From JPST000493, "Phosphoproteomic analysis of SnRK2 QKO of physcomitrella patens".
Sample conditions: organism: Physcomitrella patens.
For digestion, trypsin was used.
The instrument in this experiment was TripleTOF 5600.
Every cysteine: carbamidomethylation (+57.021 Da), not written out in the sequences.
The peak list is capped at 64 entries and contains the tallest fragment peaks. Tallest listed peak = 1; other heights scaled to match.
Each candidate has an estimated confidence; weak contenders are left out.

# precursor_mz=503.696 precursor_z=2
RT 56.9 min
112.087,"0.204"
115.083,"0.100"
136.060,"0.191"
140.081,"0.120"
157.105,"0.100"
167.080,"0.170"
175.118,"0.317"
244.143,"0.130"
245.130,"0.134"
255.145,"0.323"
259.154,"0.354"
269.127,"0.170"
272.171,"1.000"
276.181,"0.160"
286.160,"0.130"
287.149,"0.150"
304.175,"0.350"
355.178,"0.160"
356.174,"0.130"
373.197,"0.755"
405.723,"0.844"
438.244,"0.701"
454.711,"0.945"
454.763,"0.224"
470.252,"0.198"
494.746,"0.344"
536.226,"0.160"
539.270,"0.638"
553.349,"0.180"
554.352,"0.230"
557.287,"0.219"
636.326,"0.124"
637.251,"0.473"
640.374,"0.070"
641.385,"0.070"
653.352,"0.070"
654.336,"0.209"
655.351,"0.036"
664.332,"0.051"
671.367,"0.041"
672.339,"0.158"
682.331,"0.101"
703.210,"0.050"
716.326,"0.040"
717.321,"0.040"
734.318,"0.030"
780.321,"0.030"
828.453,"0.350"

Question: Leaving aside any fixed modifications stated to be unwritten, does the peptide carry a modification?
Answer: Yes. Reportable: phosphorylation on S3 and phosphorylation on S5.

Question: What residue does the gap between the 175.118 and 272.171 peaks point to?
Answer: Gap 97.053: proline (P), residue mass 97.053.

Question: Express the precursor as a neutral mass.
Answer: 1005.377 Da, obtained as 2 × (m/z − 1.00728).

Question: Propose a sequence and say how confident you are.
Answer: RFS[+79.9663]PS[+79.9663]PR
Reliability: very likely

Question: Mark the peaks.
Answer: 272.17 (y2); 454.71 (prec-H3PO4(2+)); 373.20 (b3-H3PO4); 438.24 (y4-H3PO4); 637.25 (b5-H3PO4); 304.18 (b2); 255.15 (y2-NH3); 175.12 (y1); 112.09 (Imm-R-NH3); 470.25 (b4-H3PO4); 276.18 (a2); 536.23 (y4); 287.15 (b2-NH3)

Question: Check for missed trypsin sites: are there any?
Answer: Missed cleavage count: 1; located after R1.